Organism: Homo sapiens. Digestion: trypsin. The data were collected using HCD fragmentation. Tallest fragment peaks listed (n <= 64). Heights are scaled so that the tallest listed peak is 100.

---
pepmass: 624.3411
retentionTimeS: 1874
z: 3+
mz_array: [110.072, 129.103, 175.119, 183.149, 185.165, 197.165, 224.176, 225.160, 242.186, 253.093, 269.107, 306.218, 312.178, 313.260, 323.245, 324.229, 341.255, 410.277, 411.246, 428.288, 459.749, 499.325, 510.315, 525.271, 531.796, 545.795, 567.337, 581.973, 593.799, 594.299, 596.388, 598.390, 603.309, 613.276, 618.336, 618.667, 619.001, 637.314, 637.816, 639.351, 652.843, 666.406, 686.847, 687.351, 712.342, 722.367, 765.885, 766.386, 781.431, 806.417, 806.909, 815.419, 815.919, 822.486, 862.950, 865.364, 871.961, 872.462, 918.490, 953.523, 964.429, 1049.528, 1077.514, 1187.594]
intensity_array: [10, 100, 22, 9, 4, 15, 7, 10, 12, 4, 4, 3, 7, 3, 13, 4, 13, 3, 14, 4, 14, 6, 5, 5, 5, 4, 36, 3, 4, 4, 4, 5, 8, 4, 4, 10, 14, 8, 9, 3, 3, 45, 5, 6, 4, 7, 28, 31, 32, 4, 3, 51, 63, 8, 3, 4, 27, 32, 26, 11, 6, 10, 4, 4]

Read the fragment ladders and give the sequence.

Converting the precursor at m/z 624.3411 (3+) to neutral mass gives 1870.001 Da.

y series, read from the C-terminus, beginning at water plus a proton (19.018):
y1 175.119: +156.101 = R
y2 312.178: +137.059 = H
y3 411.246: +99.068 = V
y4 510.315: +99.069 = V
y5 567.337: +57.022 = G
y6 666.406: +99.069 = V
y7 781.431: +115.025 = D
y8 918.490: +137.059 = H
y9 1049.528: +131.038 = M
Gap from the last y ion to MH+: 821.48 = an open gap

b-ion series, N-terminus onward, starting at 1.007 (a proton):
b2 242.186: +241.179 = a gap that fits K + L/I (order open)
b3 341.255: +99.069 = V
b4 428.288: +87.033 = S
b5 499.325: +71.037 = A
b6 598.390: +99.065 = V
b8 822.486: +224.096 = a gap that fits H + S (order open)
b9 953.523: +131.037 = M

That gives <241.179>VSAV<224.096>MHDVGVVHR; these steps do not settle the rest.

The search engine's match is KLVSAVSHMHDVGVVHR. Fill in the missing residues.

241.179: KL, 241.179 by calculation
224.096: SH, 224.091 by calculation
Total: 1870.000 Da calculated, 1870.001 Da from the precursor.

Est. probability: 99%
Marked peaks: 175.119 [y1] | 312.178 [y2] | 411.246 [y3] | 510.315 [y4] | 567.337 [y5] | 666.406 [y6] | 781.431 [y7] | 918.490 [y8] | 459.749 [y8++] | 1049.528 [y9] | 525.271 [y9++] | 593.799 [y10++] | 637.314 [y11++] | 686.847 [y12++] | 722.367 [y13++] | 765.885 [y14++] | 815.419 [y15++] | 871.961 [y16++] | 242.186 [b2] | 341.255 [b3] | 428.288 [b4] | 499.325 [b5] | 598.390 [b6] | 822.486 [b8] | 953.523 [b9] | 545.795 [b10++] | 603.309 [b11++] | 652.843 [b12++] | 806.417 [y15-H2O++] | 806.909 [y15-NH3++] | 862.950 [y16-H2O++] | 224.176 [b2-H2O] | 225.160 [b2-NH3] | 323.245 [b3-H2O] | 324.229 [b3-NH3] | 410.277 [b4-H2O] | 1187.594 [b11-H2O] | 594.299 [b11-H2O++] | 313.260 [a3] | 618.336 [precursor-H2O+++] | 618.667 [precursor-NH3+++] | 253.093 [internal-HD] | 269.107 [internal-HM] | 110.072 [immonium H] | 619.001 [precursor-NH3+++ iso1] | 637.816 [y11++ iso1] | 687.351 [y12++ iso1] | 766.386 [y14++ iso1] | 815.919 [y15++ iso1] | 872.462 [y16++ iso1]